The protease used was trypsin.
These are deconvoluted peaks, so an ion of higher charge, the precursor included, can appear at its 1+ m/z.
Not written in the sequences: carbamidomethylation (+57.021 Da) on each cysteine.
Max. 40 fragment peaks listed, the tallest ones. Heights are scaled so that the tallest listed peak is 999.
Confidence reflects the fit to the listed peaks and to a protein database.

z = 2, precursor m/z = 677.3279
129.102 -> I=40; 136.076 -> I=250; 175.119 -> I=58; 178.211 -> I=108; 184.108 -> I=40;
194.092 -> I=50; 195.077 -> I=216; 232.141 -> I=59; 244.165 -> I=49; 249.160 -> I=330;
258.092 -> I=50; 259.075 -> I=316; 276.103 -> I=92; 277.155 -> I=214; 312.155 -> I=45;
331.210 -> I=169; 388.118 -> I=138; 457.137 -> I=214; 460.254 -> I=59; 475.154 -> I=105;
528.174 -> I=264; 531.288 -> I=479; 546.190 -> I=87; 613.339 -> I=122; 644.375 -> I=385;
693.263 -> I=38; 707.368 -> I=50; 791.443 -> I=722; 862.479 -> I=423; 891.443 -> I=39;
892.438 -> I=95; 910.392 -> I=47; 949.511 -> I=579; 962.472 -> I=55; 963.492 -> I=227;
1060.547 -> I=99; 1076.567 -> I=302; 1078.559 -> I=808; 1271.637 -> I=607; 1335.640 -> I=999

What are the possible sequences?
QM[+15.9949]ESAFIAEVGR
Match probability: 99%

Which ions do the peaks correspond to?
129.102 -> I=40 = ?; 136.076 -> I=250 = ?; 175.119 -> I=58 = y1; 178.211 -> I=108 = ?; 184.108 -> I=40 = ?;
194.092 -> I=50 = ?; 195.077 -> I=216 = ?; 232.141 -> I=59 = y2; 244.165 -> I=49 = ?; 249.160 -> I=330 = ?;
258.092 -> I=50 = b2-H2O; 259.075 -> I=316 = b2-NH3; 276.103 -> I=92 = b2; 277.155 -> I=214 = ?; 312.155 -> I=45 = ?;
331.210 -> I=169 = y3; 388.118 -> I=138 = b3-NH3; 457.137 -> I=214 = ?; 460.254 -> I=59 = y4; 475.154 -> I=105 = b4-NH3;
528.174 -> I=264 = ?; 531.288 -> I=479 = y5; 546.190 -> I=87 = b5-NH3; 613.339 -> I=122 = ?; 644.375 -> I=385 = y6;
693.263 -> I=38 = b6-NH3; 707.368 -> I=50 = ?; 791.443 -> I=722 = y7; 862.479 -> I=423 = y8; 891.443 -> I=39 = ?;
892.438 -> I=95 = ?; 910.392 -> I=47 = ?; 949.511 -> I=579 = y9; 962.472 -> I=55 = ?; 963.492 -> I=227 = ?;
1060.547 -> I=99 = y10-H2O; 1076.567 -> I=302 = ?; 1078.559 -> I=808 = y10; 1271.637 -> I=607 = ?; 1335.640 -> I=999 = ?

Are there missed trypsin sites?
No missed sites.

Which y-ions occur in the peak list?
y1, y2, y3, y4, y5, y6, y7, y8, y9 and y10.

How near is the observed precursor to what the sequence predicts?
Expected m/z 677.3270; deviation +1.3 ppm.

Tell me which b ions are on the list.
b2.